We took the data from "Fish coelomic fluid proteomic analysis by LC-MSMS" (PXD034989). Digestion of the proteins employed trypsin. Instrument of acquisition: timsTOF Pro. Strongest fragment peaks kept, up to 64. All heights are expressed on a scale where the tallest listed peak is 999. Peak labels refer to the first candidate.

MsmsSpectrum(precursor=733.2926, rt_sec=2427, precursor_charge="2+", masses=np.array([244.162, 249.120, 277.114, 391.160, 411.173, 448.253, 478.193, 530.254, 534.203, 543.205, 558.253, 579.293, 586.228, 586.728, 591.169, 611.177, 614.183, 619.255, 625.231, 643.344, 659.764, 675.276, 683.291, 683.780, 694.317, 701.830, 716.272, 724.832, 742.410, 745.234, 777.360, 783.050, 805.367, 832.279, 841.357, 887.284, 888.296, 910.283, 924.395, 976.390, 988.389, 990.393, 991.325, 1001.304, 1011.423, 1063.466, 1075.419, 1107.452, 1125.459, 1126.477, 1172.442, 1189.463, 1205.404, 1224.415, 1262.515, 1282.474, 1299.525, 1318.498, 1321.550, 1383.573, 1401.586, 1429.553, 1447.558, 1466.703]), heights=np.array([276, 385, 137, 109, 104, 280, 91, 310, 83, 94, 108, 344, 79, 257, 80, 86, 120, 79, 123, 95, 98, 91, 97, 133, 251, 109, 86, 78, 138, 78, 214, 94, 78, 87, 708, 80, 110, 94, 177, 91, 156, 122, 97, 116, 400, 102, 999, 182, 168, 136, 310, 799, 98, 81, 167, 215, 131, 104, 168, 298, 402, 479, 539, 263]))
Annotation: 244.162 [y2 +PK]; 448.253 [y4 +GF]; 579.293 [y5 +M]; 694.317 [y6 +D]; 841.357 [y7 +M[Oxidation]]; 988.389 [y8 +M[Oxidation]]; 1075.419 [y9 +S]; 1189.463 [y10 +N]; 1318.498 [y11 +E]; 659.764 [y11++]; 277.114 [b2 +FE]; 391.160 [b3 +N]; 478.193 [b4 +S]; 625.231 [b5 +M[Oxidation]]; 887.284 [b7 +M[Oxidation]D]; 777.360 [y7-CH4SO]; 924.395 [y8-CH4SO]; 1011.423 [y9-CH4SO]; 1125.459 [y10-CH4SO]; 1172.442 [y10-NH3]; 586.228 [y10-H2O++]; 586.728 [y10-NH3++]; 1001.304 [b8-NH3]; 1205.404 [b10-NH3]; 249.120 [a2]
Sequences that fit:
1) FENSM[Oxidation]M[Oxidation]DMGFPK (0.99)
Modifications: oxidation on M5 and oxidation on M6 | Precursor mass error: -1.2 ppm | Explained intensity: 53% | Backbone bonds with an ion: 9 of 11 | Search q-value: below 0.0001 | Order not shown by the fragments: G9-F10, P11-K12